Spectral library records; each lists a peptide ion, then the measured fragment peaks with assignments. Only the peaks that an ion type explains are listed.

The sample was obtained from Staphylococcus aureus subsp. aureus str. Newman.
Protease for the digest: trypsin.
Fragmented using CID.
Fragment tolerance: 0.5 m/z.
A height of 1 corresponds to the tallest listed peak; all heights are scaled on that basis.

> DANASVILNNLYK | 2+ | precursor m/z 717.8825
877.59:1.00 y7
764.50:0.65 y6
651.31:0.62 y5
540.29:0.40 b6-18
976.65:0.37 y8
784.46:0.26 b8
1125.73:0.26 b11
1063.68:0.26 y9
671.41:0.18 b7
654.38:0.17 b7-17
1288.68:0.17 b12
625.12:0.13 y11^2
558.26:0.13 b6
766.57:0.12 b8-18
653.36:0.11 b7-18
310.25:0.09 y2
423.23:0.08 y3
Confidence: almost certain, 99%

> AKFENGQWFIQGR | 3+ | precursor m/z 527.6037
473.24:1.00 y4
620.44:0.67 y5
360.20:0.48 y3
775.52:0.27 b7
403.72:0.25 y6^2
481.30:0.25 b8^2
554.90:0.24 b9^2
806.55:0.22 y6
546.07:0.19 b9-18^2
611.43:0.15 b10^2
961.66:0.14 b8
691.52:0.12 y11^2
675.45:0.11 b11^2
496.39:0.08 y8^2
232.22:0.07 y2
1108.63:0.07 b9
200.22:0.06 b2
603.41:0.06 y5-17
476.39:0.06 b4
590.31:0.06 b5
Confidence: almost certain, 99%

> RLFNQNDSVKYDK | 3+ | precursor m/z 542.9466
741.06:1.00 b12^2
531.36:0.67 b4
425.22:0.27 y3
739.46:0.25 y6
854.50:0.21 y7
659.43:0.21 b5
532.21:0.20 b4 13C
683.73:0.19 b11^2
399.33:0.18 b3-18
634.43:0.18 y5-18
888.55:0.17 b7
417.34:0.17 b3
652.45:0.16 y5
370.26:0.15 y6^2
407.26:0.15 y3-18
553.46:0.12 y4
1074.60:0.10 b9
444.86:0.10 b7^2
277.20:0.08 y4^2
270.24:0.07 b2
488.41:0.07 b8^2
968.60:0.07 y8
418.45:0.07 b3 13C
Confidence: almost certain, 99%

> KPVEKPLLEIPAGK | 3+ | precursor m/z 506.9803
696.13:1.00 y13^2
464.40:0.20 y13^3
727.47:0.08 y7
647.61:0.08 y12^2
937.68:0.08 y9
614.43:0.08 y6
372.30:0.08 y4
469.41:0.06 y9^2
485.38:0.05 y5
574.51:0.04 b10^2
597.97:0.04 y11^2
453.53:0.04 b8^2
582.43:0.03 b5
420.96:0.03 y8^2
938.64:0.02 y9 13C
307.29:0.02 b3-18
615.53:0.02 y6 13C
728.54:0.02 y7 13C
Confidence: almost certain, 99%

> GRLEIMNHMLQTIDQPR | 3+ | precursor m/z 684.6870
541.98:1.00 b9^2
476.44:0.98 b8^2
598.56:0.92 b10^2
970.70:0.87 y8
662.68:0.72 b11^2
827.26:0.68 b14^2
729.47:0.54 y6
857.52:0.54 y7
971.62:0.41 y8 13C
858.50:0.34 y7 13C
814.62:0.34 b7
400.24:0.32 y3
628.43:0.25 y5
712.89:0.21 b12^2
515.33:0.20 y4
891.25:0.19 b15^2
1101.74:0.19 y9
951.61:0.18 b8
730.61:0.16 y6 13C
815.54:0.16 b7 13C
799.30:0.12 y13^2
700.40:0.12 b6
769.67:0.12 b13^2
401.27:0.09 y3 13C
Confidence: almost certain, 99%

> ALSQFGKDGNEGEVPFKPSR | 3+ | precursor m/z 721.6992
731.51:1.00 y6
660.68:0.62 y18^3
809.16:0.43 y15^2
990.32:0.36 y18^2
882.71:0.33 y16^2
366.32:0.32 y6^2
415.94:0.32 y7^2
667.48:0.17 b13^2
359.28:0.15 y3
1333.74:0.14 b13
487.39:0.11 y4
508.92:0.11 y9^2
1432.79:0.10 b14
830.56:0.10 y7
634.46:0.10 y5
1334.74:0.09 b13 13C
698.19:0.08 y19^3
1016.70:0.07 y9
831.68:0.06 y7 13C
1147.70:0.06 b11
780.71:0.05 y14^2
1433.79:0.05 b14 13C
886.52:0.05 b9-18
635.55:0.05 y5 13C
547.45:0.04 b5
574.55:0.04 b11^2
Confidence: almost certain, 99%